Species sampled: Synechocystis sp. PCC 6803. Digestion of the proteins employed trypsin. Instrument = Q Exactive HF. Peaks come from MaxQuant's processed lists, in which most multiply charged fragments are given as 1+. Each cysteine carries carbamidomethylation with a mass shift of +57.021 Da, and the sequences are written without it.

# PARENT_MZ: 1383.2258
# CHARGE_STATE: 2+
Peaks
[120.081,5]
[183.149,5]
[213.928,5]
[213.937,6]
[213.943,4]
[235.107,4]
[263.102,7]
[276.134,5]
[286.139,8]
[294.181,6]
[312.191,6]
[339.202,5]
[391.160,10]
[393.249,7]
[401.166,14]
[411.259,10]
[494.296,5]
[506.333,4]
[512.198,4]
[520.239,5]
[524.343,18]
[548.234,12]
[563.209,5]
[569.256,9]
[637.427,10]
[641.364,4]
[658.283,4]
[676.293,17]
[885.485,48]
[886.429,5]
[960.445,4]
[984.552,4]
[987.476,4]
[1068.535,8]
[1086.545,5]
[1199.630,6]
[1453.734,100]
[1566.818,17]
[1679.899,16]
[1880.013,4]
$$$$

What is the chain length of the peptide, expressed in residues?
Residues: 25.

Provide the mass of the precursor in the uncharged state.
The expression (m/z − 1.00728) × 2 evaluates to 2764.437 Da.

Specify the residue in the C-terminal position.
Lysine, symbol K.

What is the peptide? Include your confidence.
DGIDFQPITVLLPGGEEVPFFFTVK
P(correct): 98%

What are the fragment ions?
F immonium = 120.081; internal-DF-CO = 235.107; internal-DF = 263.102; internal-FQ = 276.134; b3 = 286.139; internal-PIT-H2O = 294.181; internal-PIT = 312.191; internal-QPI = 339.202; internal-DFQ = 391.160; b4 = 401.166; internal-PITV = 411.259; y4 = 494.296; a5 = 520.239; internal-PITVL = 524.343; b5 = 548.234; internal-PGGEEV = 569.256; internal-PITVLL = 637.427; y5 = 641.364; b6-H2O = 658.283; b6 = 676.293; y7 = 885.485; b8 = 886.429; y8 = 984.552; b9 = 987.476; b10-H2O = 1068.535; b10 = 1086.545; b11 = 1199.630; y13 = 1453.734; y14 = 1566.818; y15 = 1679.899; y17 = 1880.013

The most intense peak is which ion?
The peak at m/z 1453.734 belongs to y13, i.e. the last 13 residues (PGGEEVPFFFTVK), charge 1+.

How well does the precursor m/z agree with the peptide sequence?
Taking 1383.2255 as the calculated m/z, the error equals +0.2 ppm.